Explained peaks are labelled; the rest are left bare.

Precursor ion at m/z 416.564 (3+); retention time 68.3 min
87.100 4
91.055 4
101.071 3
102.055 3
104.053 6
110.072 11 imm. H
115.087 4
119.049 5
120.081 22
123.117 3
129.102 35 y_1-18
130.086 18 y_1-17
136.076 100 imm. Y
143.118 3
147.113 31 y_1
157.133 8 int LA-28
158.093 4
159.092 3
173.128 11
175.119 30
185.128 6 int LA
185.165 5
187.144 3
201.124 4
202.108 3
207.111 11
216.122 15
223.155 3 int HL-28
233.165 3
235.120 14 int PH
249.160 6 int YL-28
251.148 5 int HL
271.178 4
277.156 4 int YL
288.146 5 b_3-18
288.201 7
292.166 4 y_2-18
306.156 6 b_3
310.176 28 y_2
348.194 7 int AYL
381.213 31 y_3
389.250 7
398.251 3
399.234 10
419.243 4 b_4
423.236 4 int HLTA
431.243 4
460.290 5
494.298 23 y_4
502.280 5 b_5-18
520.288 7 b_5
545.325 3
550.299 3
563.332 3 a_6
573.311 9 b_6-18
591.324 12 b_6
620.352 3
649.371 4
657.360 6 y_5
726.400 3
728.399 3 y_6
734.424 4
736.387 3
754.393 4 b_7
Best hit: APHLTAYLAYK
Match confidence: 99%
Alternatives: none close
Modified residues: none
Theoretical neutral mass: 1246.6710 Da
Share of listed intensity explained: 66%
Cleavages seen: 8 of 10
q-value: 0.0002
Neutral mass: 1246.670 Da
Residues whose order the peaks leave open: A1-H3

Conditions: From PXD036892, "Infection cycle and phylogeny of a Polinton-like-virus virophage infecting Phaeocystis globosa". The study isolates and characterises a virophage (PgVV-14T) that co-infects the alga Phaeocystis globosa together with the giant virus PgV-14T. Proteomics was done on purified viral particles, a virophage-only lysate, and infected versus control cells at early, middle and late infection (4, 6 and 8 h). Sample details: method: Q Exactive HF. Protease used: trypsin. The experiment used HCD for fragmentation.